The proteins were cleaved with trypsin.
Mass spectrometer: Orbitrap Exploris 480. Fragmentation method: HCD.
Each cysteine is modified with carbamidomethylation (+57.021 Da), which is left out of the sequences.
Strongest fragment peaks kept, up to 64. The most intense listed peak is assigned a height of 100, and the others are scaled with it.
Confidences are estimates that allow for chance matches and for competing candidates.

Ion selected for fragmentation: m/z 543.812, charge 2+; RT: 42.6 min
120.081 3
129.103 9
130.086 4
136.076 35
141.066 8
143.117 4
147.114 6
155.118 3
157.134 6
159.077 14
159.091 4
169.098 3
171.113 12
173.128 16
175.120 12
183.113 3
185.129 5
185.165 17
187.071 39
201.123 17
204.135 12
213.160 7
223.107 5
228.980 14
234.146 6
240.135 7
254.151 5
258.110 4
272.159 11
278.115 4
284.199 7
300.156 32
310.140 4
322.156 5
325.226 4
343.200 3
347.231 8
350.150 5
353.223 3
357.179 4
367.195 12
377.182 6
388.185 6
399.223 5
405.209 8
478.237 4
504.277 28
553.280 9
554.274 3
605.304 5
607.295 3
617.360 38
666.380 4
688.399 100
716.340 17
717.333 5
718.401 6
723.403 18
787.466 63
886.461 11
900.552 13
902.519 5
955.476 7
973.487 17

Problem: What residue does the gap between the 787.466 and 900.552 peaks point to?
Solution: The two peaks differ by 113.086; this matches leucine or isoleucine (L/I), residue mass 113.084.

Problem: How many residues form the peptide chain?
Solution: Number of residues: 10.

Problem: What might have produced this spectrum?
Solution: GEIVAIVTER 99%

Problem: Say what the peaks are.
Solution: 143.12 [int(VA-CO)], 157.13 [int(AI-CO)], 159.08 [a2], 171.11 [int(VA)], 175.12 [y1], 185.13 [int(AI)], 185.17 [int(IV-CO)], 187.07 [b2], 213.16 [int(IV)], 272.16 [a3], 284.20 [int(IVA)], 300.16 [b3], 388.19 [y3-NH3], 399.22 [b4], 405.21 [y3], 504.28 [y4], 617.36 [y5], 688.40 [y6], 787.47 [y7], 900.55 [y8]
Likely interfering peptide: LSYGGYVLSK, charge 2, m/z 543.79; its peaks: 147.11 [y1], 201.12 [b2], 234.15 [y2], 347.23 [y3], 666.38 [y6], 723.40 [y7], 886.46 [y8]